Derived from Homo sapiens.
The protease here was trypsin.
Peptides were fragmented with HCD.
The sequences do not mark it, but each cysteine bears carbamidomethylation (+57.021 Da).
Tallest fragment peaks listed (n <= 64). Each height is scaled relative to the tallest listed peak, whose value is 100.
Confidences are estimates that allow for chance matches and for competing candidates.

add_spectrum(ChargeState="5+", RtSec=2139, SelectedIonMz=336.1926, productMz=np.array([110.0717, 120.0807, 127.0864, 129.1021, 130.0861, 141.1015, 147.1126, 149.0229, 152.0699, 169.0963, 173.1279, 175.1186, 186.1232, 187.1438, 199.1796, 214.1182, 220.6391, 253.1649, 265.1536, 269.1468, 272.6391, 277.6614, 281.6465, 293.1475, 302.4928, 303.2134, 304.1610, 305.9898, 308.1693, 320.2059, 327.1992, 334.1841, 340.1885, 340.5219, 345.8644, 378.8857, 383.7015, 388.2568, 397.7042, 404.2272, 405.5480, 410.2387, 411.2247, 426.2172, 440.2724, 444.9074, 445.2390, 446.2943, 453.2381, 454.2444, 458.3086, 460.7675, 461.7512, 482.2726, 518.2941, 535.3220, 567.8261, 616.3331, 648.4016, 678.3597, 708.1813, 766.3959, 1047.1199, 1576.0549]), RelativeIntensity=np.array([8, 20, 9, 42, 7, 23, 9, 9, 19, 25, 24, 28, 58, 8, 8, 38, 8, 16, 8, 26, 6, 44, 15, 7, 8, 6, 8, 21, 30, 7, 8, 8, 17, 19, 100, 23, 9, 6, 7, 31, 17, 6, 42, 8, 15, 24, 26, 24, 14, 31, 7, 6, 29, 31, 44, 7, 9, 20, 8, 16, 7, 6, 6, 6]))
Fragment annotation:
- Imm-H, 110.0717
- y1-H2O, 129.1021
- y1-NH3, 130.0861
- y1, 147.1126
- a2, 186.1232
- b2, 214.1182
- y3(2+), 220.6391
- y4-NH3(2+), 269.1468
- y4(2+), 277.6614
- y2, 303.2134
- y7(3+), 308.1693
- b3, 327.1992
- y8(3+), 345.8644
- y9(3+), 378.8857
- y6(2+), 383.7015
- b4-H2O, 410.2387
- b4-NH3, 411.2247
- y3, 440.2724
- y7-NH3(2+), 453.2381
- y7(2+), 461.7512
- int. LRPD, 482.2726
- y8(2+), 518.2941
- y9(2+), 567.8261
- y10-NH3(2+), 616.3331
- b12-H2O(2+), 678.3597
- y6, 766.3959
Possible peptides:
#1 NVLTNVLRPDNHRK at M+1 (90%)
Cleavages seen: 10 of 13
Neutral mass: 1675.927 Da (M+1 peak)
Order not fixed by the main ion series: N1-V2, T4-N5, P9-D10